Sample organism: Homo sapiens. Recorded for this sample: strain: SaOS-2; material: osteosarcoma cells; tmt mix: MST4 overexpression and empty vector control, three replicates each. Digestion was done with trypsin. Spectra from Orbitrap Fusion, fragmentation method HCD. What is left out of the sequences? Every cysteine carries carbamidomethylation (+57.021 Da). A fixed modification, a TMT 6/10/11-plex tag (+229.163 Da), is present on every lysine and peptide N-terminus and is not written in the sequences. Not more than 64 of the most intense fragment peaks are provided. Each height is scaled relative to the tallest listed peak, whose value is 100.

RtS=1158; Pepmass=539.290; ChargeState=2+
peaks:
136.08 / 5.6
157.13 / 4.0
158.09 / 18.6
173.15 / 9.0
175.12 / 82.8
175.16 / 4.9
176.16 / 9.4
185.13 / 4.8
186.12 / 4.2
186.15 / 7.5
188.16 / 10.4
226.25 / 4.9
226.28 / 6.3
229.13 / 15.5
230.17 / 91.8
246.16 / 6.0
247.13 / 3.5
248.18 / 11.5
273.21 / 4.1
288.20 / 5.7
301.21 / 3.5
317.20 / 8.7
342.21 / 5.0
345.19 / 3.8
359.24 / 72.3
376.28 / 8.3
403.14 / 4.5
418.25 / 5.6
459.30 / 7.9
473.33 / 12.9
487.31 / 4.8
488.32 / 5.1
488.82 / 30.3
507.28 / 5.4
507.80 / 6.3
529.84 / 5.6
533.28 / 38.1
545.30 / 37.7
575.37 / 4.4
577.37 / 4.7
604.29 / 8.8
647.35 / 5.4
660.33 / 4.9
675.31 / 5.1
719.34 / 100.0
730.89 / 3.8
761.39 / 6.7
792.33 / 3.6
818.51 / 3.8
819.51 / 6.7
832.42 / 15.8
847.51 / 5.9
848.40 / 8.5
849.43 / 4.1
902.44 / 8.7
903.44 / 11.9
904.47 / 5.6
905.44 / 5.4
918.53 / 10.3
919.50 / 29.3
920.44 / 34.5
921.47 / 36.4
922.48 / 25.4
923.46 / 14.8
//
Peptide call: STDADLAR
Conf.: very strong, 99%
Alternatives: none found
PTMs: only the fixed ones | Monoisotopic mass: 1076.5665 Da | Protein: C-Maf-inducing protein (CMIP, Q8IY22) | Protein positions: 647-654 | Precursor neutral mass: 1076.565 Da | Stretches of unproven order: A4-D5
Fragment ions:
b5: 719.34
tag ion: 230.17
y1: 175.12
y3: 359.24
b3: 533.28
y5: 545.30
y1-NH3: 158.09
b6: 832.42
y2-NH3: 229.13
b1: 317.20
y2: 246.16
b2: 418.25
y3-NH3: 342.21
y6: 660.33
internal LA: 185.13
internal TDAD: 403.14
internal LA-CO: 157.13